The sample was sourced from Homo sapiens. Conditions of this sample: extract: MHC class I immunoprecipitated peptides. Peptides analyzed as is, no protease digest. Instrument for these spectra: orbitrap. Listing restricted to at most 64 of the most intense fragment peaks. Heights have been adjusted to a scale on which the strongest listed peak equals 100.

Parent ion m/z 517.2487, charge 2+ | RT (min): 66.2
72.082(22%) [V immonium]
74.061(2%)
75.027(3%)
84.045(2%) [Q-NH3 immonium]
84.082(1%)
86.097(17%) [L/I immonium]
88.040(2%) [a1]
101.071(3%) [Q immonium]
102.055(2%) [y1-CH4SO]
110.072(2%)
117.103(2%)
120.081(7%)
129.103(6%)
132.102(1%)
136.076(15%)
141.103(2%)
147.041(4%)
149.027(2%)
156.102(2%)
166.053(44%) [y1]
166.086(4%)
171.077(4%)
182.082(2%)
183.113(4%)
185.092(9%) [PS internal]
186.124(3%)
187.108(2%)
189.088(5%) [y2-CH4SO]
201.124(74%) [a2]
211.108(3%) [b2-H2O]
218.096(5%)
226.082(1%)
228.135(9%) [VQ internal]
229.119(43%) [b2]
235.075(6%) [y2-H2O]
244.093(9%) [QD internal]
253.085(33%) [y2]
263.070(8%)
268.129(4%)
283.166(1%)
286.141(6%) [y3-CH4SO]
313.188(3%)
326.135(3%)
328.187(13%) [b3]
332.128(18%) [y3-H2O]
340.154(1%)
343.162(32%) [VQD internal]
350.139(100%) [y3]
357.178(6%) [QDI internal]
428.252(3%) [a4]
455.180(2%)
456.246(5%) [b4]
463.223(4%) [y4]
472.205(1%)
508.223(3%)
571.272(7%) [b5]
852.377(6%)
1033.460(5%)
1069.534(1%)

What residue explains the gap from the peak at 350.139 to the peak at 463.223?
The distance between the peaks is 113.084, which fits the residue mass of leucine or isoleucine (L/I), 113.084.

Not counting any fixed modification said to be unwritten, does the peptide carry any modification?
Yes, the peptide has oxidation on M9.

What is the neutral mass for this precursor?
Take the m/z, subtract 1.00728, multiply what remains by 2, and you get 1032.483 Da.

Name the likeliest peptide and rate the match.
DIVQDIPSM(ox)
P(correct): 99%